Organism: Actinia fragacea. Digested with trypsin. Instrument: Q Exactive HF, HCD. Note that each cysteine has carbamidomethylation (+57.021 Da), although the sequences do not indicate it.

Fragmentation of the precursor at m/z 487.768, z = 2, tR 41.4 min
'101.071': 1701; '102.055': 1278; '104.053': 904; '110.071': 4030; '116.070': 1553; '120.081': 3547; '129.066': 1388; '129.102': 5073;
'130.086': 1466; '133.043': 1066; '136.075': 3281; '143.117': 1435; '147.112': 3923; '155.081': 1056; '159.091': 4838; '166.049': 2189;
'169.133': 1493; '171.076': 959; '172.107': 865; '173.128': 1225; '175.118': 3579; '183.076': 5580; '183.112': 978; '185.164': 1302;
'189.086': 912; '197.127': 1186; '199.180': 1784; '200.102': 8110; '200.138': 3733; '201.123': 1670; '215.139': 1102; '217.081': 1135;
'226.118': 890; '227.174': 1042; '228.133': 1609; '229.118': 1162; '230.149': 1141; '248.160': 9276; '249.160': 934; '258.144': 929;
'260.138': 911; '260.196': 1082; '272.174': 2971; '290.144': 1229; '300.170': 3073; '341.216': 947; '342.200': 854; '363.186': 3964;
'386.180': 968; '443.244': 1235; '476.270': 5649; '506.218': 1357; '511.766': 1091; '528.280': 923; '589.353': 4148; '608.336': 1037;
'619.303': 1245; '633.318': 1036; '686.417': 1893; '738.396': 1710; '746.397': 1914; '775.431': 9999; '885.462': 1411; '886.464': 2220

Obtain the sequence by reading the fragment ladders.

Precursor m/z = 487.768, charge = 2+, neutral mass = 973.521 Da.

y ions in order from the C-terminus, measured from water plus a proton (19.018):
y1 147.112: +128.094 = K
y2 248.160: +101.048 = T
y3 363.186: +115.026 = D
y4 476.270: +113.084 = L/I
y5 589.353: +113.083 = L/I
y6 775.431: +186.078 = W
Last y ion to whole peptide (MH+): 199.10 = possibly A + Q

b-ion ladder, read starting at the N-terminus, from a single proton (1.007):
b2 200.102: +199.095 = possibly A + Q
b3 386.180: +186.078 = W

Reading, N- to C-terminus: (199.095 Da)WLLDTK (unresolved stretches are given as masses). Leu and Ile weigh the same, so both are written L.

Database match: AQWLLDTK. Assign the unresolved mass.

199.095 = AQ (calculated 199.096)
Total: 973.523 Da calculated, 973.521 Da from the precursor.

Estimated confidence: 0.99
Identified fragments:
* 147.112 = y1
* 248.160 = y2
* 363.186 = y3
* 476.270 = y4
* 589.353 = y5
* 775.431 = y6
* 200.102 = b2
* 386.180 = b3
* 129.102 = y1-H2O
* 130.086 = y1-NH3
* 230.149 = y2-H2O
* 886.464 = y7-NH3
* 443.244 = y7-H2O++
* 183.076 = b2-NH3
* 172.107 = a2
* 189.086 = int(DT-CO)
* 199.180 = int(LL-CO)
* 201.123 = int(LD-CO)
* 217.081 = int(DT)
* 227.174 = int(LL)
* 229.118 = int(LD)
* 272.174 = int(WL-CO)
* 300.170 = int(WL)
* 342.200 = int(LLD)
* 528.280 = int(WLLD)
* 101.071 = immonium Q
* 159.091 = immonium W